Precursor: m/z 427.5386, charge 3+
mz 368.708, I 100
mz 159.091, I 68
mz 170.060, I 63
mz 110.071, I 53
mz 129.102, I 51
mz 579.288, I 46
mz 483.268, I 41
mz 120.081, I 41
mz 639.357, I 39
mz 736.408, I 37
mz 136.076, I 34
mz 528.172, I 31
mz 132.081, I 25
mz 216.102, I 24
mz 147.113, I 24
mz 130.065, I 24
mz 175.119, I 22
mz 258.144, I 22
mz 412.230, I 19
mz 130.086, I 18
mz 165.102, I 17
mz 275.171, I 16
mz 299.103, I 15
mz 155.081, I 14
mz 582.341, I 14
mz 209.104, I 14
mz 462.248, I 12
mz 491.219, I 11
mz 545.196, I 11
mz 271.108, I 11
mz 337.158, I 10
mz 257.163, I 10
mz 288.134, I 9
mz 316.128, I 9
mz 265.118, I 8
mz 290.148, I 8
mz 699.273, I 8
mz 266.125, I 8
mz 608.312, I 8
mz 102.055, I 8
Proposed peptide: WEGGDPGVAHQK
Posterior probability: 0.99
Competing matches: none found
Modified residues: none; Precursor mass error: -0.5 ppm; Share of listed intensity explained: 60%; Bonds covered: 8 of 11; Order not fixed by the main ion series: W1-E2, G3-D5
Labelled peaks: y1 at 147.113; y2 at 275.171; y3 at 412.230; y4 at 483.268; y5 at 582.341; y6 at 639.357; y7 at 736.408; y7(2+) at 368.708; b2 at 316.128; b5 at 545.196; b7 at 699.273; y1-H2O at 129.102; y1-NH3 at 130.086; y2-H2O at 257.163; y2-NH3 at 258.144; a2 at 288.134; internal PG at 155.081; internal AH at 209.104; internal HQ at 266.125; internal PGVAH at 462.248; imm E at 102.055; imm H at 110.071; imm W at 159.091

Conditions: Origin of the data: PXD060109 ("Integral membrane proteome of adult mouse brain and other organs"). The sample analysed here came from Mus musculus. Recorded for this sample: genotype: wild type; material: lung; extract: integral membrane fraction (carbonate-extracted); time: adult. The proteins were cleaved with trypsin.